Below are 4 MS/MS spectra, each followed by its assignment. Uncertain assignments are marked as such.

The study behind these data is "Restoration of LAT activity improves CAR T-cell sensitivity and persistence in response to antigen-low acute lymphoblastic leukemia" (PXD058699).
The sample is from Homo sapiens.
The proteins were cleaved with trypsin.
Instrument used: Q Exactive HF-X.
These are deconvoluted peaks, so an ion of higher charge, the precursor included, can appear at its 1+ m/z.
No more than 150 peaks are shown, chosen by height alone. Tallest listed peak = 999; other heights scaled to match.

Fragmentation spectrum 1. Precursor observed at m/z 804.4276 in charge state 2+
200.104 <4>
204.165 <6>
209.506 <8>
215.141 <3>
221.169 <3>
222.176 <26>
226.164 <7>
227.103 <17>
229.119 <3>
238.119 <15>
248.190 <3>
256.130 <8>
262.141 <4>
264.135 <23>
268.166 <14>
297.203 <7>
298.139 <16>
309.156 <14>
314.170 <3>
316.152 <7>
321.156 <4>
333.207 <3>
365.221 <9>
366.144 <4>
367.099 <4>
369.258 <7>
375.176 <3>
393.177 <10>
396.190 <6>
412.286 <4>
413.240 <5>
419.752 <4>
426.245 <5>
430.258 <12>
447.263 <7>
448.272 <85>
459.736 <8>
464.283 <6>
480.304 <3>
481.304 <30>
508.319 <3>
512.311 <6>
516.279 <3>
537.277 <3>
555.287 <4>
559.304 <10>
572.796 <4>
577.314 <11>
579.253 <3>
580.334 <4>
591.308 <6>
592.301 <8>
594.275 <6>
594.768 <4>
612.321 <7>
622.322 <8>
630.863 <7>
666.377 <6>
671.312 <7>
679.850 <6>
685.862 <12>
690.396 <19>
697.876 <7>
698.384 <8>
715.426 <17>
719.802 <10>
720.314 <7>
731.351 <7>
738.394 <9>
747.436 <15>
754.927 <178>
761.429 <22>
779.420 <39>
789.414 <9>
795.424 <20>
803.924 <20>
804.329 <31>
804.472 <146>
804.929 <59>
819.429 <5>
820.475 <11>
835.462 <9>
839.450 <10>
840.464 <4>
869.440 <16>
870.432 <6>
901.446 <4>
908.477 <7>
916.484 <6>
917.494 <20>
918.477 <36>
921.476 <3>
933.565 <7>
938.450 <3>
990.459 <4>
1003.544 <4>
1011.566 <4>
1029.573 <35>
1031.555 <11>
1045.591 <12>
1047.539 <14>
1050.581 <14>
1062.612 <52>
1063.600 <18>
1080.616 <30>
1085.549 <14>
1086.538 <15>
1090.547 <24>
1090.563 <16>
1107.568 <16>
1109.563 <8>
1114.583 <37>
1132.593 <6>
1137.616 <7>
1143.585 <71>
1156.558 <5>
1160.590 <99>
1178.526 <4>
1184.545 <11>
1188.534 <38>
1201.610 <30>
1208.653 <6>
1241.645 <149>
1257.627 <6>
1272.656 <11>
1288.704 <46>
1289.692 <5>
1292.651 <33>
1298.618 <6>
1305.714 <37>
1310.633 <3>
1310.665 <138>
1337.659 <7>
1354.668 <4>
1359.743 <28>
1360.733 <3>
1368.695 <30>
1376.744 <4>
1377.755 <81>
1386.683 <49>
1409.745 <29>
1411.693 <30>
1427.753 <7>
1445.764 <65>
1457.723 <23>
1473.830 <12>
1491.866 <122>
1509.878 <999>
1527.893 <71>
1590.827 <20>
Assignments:
- 204.17: y2-H2O
- 222.18: y2
- 333.21: y3-H2O
- 412.29: b3
- 430.26: y4-H2O
- 448.27: y4
- 459.74: b7²⁺
- 481.30: b4-H3PO4
- 516.28: b8²⁺
- 559.30: y5-H2O
- 577.31: y5
- 580.33: b10-H3PO4²⁺
- 630.86: y11-H3PO4²⁺
- 679.85: y11²⁺
- 690.40: y6
- 761.43: a6
- 789.41: b6
- 795.42: p-H2O²⁺
- 933.57: b8-H3PO4
- 1011.57: y9-H2O
- 1029.57: y9
- 1031.56: b8
- 1062.61: b9-H3PO4
- 1132.59: a9
- 1160.59: b9
- 1288.70: b11-H3PO4
- 1359.74: b12-H3PO4
- 1386.68: b11
- 1457.72: b12
First choice: R[Label:13C(6)]SR[Label:13C(6)]S[Phospho]PLELEPEAK[Label:2H(4)] (80%); R[Label:13C(6)]S[Phospho]R[Label:13C(6)]SPLELEPEAK[Label:2H(4)] (20%)
Localization is not certain.

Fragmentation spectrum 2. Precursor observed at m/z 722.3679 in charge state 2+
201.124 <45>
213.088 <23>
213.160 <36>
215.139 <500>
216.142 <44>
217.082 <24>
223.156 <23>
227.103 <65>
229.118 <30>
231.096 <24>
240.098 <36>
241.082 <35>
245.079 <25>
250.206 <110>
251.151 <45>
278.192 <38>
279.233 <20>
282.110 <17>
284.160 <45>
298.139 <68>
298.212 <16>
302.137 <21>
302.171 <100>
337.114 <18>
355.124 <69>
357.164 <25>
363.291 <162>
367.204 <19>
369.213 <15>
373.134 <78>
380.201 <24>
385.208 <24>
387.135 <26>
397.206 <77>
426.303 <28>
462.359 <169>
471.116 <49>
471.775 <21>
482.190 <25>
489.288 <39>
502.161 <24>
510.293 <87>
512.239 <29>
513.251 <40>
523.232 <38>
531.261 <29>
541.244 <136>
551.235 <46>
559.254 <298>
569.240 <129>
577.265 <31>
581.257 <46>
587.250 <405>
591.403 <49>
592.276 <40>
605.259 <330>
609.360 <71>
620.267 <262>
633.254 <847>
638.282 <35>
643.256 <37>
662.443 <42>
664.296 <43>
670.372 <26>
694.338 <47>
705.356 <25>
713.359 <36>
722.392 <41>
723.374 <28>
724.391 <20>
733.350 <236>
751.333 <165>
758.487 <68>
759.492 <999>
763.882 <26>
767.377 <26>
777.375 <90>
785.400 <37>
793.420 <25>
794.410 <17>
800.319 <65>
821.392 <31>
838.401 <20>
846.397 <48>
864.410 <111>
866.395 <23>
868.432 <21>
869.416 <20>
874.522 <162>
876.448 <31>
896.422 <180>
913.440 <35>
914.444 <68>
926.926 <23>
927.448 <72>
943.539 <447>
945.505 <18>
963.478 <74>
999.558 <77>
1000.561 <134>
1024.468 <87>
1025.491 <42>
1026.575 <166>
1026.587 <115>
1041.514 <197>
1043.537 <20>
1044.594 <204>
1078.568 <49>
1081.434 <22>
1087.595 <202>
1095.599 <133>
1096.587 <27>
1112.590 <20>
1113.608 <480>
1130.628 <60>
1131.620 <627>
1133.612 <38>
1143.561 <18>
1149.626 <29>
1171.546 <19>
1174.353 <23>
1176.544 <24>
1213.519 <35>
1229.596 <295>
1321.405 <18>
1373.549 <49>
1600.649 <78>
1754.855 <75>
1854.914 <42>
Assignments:
- 215.14: b2
- 216.14: b2 isotope
- 250.21: y2
- 284.16: b3-H2O
- 298.14: int PAE
- 302.17: b3
- 363.29: y3
- 385.21: b4-H2O
- 397.21: int PAEV
- 462.36: y4
- 471.12: int STS[Phospho]D
- 510.29: int PAEVL
- 591.40: y5
- 609.36: int PAEVLV
- 662.44: y6
- 713.36: p-H2O²⁺
- 759.49: y7
- 874.52: y8
- 943.54: y9-H3PO4
- 1041.51: y9
- 1044.59: y10-H3PO4
- 1131.62: y11-H3PO4
- 1229.60: y11
First choice: TISTS[Phospho]DPAEVLVK[Label:2H(4)] (99%)

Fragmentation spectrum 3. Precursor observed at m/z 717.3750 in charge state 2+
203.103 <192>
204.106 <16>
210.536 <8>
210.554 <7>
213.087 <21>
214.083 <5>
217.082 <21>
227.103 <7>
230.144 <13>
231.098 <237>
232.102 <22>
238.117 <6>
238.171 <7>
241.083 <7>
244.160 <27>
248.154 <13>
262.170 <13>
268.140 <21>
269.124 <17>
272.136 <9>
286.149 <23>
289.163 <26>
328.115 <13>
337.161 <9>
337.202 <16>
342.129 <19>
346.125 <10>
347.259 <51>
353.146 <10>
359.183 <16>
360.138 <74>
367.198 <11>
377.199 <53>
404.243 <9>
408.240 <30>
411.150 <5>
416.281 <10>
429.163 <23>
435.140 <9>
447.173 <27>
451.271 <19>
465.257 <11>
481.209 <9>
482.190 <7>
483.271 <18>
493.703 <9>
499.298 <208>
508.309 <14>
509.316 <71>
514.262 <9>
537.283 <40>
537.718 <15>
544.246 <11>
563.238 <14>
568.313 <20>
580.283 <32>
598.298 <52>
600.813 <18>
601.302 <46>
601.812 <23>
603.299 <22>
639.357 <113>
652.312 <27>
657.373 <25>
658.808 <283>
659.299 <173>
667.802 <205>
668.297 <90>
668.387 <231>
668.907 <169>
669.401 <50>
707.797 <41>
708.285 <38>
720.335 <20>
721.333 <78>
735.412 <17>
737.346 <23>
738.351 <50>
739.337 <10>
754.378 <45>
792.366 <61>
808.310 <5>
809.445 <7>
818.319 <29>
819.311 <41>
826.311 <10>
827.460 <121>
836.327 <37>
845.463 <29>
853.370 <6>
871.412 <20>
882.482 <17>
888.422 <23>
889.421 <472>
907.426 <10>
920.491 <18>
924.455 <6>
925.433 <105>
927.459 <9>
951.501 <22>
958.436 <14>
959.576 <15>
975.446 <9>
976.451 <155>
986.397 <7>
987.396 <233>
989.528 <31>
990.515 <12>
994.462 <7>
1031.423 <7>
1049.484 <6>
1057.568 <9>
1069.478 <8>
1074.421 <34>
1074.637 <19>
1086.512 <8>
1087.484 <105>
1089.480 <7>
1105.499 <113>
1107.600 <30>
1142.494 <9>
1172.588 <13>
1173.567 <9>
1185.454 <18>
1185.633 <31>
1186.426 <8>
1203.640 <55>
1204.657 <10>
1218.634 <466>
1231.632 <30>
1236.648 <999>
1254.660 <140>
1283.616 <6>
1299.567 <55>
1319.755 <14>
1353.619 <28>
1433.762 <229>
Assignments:
- 244.16: b2-H2O
- 262.17: b2
- 347.26: y3
- 359.18: b3-H2O
- 377.20: b3
- 416.28: y4-H3PO4
- 509.32: b4
- 514.26: y4
- 544.25: b9²⁺
- 668.39: p-H3PO4²⁺
- 735.41: b6
- 827.46: y8-H3PO4
- 907.43: y8-H2O
- 920.49: b8
- 925.43: y8
- 959.58: y9-H3PO4
- 1069.48: b9-H2O
- 1087.48: b9
- 1172.59: y10
- 1185.63: b11-H3PO4
- 1203.64: y11-H3PO4
- 1283.62: b11
First choice: K[Label:2H(4)]EDK[Label:2H(4)]PEGQS[Phospho]PVK[Label:2H(4)] (90%)

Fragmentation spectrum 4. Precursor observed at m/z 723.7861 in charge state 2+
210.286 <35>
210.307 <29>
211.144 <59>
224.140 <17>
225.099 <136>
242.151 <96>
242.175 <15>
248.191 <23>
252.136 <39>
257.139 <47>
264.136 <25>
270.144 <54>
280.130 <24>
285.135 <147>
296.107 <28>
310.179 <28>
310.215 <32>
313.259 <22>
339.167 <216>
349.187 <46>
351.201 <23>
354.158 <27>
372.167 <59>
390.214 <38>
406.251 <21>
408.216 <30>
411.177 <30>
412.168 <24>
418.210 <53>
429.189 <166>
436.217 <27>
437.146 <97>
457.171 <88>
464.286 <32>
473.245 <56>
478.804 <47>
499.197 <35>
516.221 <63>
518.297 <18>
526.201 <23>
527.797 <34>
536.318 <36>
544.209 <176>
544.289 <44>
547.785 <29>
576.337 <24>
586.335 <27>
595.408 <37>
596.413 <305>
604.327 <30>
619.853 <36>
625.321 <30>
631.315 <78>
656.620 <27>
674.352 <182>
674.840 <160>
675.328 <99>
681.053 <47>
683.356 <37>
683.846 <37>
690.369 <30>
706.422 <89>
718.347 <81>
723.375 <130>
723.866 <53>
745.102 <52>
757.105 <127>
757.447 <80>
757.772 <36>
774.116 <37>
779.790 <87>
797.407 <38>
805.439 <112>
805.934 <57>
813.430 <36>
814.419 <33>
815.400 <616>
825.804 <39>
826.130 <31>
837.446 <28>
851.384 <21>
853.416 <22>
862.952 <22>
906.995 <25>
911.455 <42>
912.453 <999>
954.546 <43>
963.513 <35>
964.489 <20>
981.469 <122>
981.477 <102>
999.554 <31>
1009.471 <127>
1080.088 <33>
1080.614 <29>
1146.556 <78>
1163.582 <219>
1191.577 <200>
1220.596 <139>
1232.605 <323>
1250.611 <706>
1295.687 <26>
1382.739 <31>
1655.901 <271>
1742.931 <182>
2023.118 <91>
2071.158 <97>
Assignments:
- 270.14: b3-H3PO4
- 310.18: y2
- 437.15: b4-H3PO4
- 473.25: y3
- 547.79: y10-H3PO4²⁺
- 631.32: y5
- 718.35: y6
- 815.40: y7
- 912.45: y8
- 981.47: y9-H3PO4
First choice: SS[Phospho]LS[Phospho]PPSSAYER[Label:13C(6)] (60%); S[Phospho]SLS[Phospho]PPSSAYER[Label:13C(6)] (40%)
Localization is not certain.